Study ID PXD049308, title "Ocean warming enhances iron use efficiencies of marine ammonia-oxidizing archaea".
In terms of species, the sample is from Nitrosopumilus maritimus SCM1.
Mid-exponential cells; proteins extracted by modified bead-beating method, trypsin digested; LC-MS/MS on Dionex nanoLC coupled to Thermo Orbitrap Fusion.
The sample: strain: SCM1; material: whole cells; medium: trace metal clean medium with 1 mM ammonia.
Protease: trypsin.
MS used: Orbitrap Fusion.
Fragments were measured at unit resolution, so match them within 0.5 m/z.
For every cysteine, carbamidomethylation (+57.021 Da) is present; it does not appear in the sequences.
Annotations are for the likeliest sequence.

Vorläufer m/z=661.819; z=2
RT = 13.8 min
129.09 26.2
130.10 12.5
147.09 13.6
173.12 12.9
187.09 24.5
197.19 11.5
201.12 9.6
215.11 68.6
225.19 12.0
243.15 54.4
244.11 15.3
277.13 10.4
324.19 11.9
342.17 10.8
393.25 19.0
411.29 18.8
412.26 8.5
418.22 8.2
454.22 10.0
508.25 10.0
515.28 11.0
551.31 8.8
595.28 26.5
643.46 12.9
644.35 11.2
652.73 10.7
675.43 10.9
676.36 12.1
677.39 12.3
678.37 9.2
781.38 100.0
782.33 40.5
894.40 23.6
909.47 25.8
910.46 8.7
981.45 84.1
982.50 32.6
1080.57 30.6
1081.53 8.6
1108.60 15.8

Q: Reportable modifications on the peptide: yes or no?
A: No reportable modification.

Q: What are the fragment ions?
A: y(7) (781.38); y(9) (981.45); a(2) (215.11); b(2) (243.15); y(7) 13C (782.33); y(9) 13C (982.50); y(10) (1080.57); y(5) (595.28); y(1)-H2O (129.09); y(8) (894.40); b(4)-H2O (411.29); y(1) (147.09); b(2)-H2O (225.19); b(3)-H2O (324.19); b(3) (342.17); precursor-H2O(2+) (652.73); y(4) (508.25); y(10) 13C (1081.53)

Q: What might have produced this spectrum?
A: {"ELVSIGESSNCK": "99%"}